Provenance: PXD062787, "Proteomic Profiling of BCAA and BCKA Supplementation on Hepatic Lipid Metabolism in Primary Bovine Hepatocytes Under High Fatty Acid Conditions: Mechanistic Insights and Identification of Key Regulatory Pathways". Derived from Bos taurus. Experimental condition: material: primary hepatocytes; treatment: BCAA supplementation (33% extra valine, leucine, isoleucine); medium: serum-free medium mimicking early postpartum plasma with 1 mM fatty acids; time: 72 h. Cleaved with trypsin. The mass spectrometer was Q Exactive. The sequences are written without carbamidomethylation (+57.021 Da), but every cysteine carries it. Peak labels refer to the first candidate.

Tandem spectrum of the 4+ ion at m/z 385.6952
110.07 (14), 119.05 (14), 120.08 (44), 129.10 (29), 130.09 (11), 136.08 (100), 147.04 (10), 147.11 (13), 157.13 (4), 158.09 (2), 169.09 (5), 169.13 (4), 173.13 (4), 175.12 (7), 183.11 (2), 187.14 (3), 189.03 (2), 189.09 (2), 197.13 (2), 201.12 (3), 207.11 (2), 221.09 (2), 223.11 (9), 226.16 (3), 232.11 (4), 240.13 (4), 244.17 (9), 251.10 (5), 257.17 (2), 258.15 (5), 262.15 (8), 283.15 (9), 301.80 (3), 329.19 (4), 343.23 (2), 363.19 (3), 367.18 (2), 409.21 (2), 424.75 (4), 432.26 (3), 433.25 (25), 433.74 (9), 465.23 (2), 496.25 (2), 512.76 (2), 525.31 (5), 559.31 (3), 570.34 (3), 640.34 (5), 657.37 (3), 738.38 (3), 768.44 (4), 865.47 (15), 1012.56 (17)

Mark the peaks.
147.11,y_1 +K
525.31,y_4 +HLQ
640.34,y_5 +D
768.44,y_6 +K
433.25,y_7(2+) +P
1012.56,y_8 +F
221.09,b_2 +YG
129.10,y_1-18
130.09,y_1-17
258.15,y_2-17
223.11,internal-SY-28
226.16,internal-PK
251.10,internal-SY
110.07,Imm-H
120.08,Imm-F
136.08,Imm-Y

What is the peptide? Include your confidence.
#1 YGGSYFPKDHLQK, very high